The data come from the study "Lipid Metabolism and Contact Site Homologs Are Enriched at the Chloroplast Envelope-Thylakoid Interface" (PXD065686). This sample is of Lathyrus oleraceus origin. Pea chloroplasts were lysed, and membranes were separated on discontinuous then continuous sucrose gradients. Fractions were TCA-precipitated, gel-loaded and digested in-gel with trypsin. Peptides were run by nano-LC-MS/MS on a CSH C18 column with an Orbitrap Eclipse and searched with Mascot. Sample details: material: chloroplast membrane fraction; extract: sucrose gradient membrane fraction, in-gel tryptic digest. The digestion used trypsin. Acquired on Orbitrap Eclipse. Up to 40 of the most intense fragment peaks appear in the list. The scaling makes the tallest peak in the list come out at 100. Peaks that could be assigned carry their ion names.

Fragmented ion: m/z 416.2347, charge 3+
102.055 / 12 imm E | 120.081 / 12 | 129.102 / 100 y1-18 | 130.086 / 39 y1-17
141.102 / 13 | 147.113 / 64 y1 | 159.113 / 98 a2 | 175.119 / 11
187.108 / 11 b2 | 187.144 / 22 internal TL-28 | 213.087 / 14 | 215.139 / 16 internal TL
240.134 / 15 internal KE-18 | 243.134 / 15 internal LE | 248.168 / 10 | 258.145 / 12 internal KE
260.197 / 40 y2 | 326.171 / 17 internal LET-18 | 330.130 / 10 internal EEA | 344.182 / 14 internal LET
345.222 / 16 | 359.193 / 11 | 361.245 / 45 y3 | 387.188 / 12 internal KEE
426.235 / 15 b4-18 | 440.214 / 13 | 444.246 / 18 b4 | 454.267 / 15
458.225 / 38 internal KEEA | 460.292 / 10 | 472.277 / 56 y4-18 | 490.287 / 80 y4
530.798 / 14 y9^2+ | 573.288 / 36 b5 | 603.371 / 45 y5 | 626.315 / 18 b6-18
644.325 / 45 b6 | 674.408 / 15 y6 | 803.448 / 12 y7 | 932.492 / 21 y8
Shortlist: {"SVKEEALETLK": 0.99}
Modified residues: none
Calculated mass: 1245.6816 Da
Precursor error: +0.5 ppm
Matched intensity: 88%
Measured neutral mass: 1245.682 Da
Order taken from the database: S1-V2